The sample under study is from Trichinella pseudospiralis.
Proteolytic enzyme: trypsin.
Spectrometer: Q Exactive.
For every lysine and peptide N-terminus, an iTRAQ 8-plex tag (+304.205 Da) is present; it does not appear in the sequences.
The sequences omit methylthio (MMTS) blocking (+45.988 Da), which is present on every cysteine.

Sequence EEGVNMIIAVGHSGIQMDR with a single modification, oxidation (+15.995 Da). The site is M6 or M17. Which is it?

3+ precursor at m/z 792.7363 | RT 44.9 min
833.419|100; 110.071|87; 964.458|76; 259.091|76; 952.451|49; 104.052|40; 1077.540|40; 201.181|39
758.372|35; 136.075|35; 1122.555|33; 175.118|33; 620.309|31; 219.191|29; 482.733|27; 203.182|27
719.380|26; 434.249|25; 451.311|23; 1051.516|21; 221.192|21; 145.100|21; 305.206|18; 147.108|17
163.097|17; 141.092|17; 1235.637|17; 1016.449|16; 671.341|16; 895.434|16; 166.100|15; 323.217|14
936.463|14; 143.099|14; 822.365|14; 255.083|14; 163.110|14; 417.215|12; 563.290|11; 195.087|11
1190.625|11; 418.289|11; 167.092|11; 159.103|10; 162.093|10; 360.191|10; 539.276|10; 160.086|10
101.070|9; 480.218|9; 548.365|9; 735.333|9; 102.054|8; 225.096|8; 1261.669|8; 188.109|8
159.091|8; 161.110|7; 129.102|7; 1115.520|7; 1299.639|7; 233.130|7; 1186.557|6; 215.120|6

M17 is the modified position, so the peptide reads EEGVNMIIAVGHSGIQM[+15.9949]DR. The assignment to M17 agrees with b6 at 964.458, y9 at 1016.449 and b7 at 1077.540, while the assignment to M6 does not.

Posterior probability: 99%
Interpreted peaks: 101.070 -> imm Q | 102.054 -> imm E | 104.052 -> imm M | 110.071 -> imm H | 167.092 -> internal GH-CO | 175.118 -> y1 | 195.087 -> internal GH | 225.096 -> internal HS | 305.206 -> intact tag | 434.249 -> b1 | 480.218 -> y8++ | 563.290 -> b2 | 620.309 -> b3 | 671.341 -> y6-CH4SO | 719.380 -> b4 | 735.333 -> y6 | 758.372 -> y7-CH4SO | 822.365 -> y7 | 833.419 -> b5 | 936.463 -> a6 | 952.451 -> y9-CH4SO | 964.458 -> b6 | 1016.449 -> y9 | 1051.516 -> y10-CH4SO | 1077.540 -> b7 | 1115.520 -> y10 | 1122.555 -> y11-CH4SO | 1186.557 -> y11 | 1190.625 -> b8 | 1235.637 -> y12-CH4SO | 1261.669 -> b9 | 1299.639 -> y12